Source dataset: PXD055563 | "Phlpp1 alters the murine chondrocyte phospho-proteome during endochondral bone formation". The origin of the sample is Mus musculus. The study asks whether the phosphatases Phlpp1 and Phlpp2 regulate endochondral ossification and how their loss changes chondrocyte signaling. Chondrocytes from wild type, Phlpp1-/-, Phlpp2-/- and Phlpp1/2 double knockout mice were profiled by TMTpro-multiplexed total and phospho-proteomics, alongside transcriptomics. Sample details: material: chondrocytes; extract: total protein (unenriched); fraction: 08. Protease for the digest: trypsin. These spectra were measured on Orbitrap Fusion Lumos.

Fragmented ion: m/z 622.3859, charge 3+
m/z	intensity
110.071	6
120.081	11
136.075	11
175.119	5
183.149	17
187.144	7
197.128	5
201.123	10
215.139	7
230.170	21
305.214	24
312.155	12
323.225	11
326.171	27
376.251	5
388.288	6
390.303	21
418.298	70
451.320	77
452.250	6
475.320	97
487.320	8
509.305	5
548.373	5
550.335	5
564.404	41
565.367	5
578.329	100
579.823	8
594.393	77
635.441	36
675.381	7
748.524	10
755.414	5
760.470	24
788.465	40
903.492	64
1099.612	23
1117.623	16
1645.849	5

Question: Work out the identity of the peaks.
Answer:
- y1, 451.32
- y2, 564.40
- y3, 635.44
- y4, 748.52
- b1, 418.30
- b2, 578.33
- b3, 675.38
- b4, 788.47
- b5, 903.49
- b7, 1117.62
- b7-H2O, 1099.61
- a1, 390.30
- a2, 550.34
- a4, 760.47
- int. IT-CO, 187.14
- int. IT-H2O, 197.13
- int. IT, 215.14
- int. PID, 326.17
- intact tag, 305.21

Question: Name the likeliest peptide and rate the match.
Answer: [TMTpro]-LC[Carbamidomethyl]PIDITLALK[TMTpro]
Certainty: 0.99
Close rivals: none in contention

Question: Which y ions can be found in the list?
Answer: y1, y2, y3 and y4.

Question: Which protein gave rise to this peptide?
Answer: Eukaryotic translation initiation factor 2D (Eif2d, Q61211), residues 475 to 485.

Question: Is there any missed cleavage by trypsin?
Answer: Zero missed sites.

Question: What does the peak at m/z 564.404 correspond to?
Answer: m/z 564.404: y2, the last 2 residues (LK), charge 1+.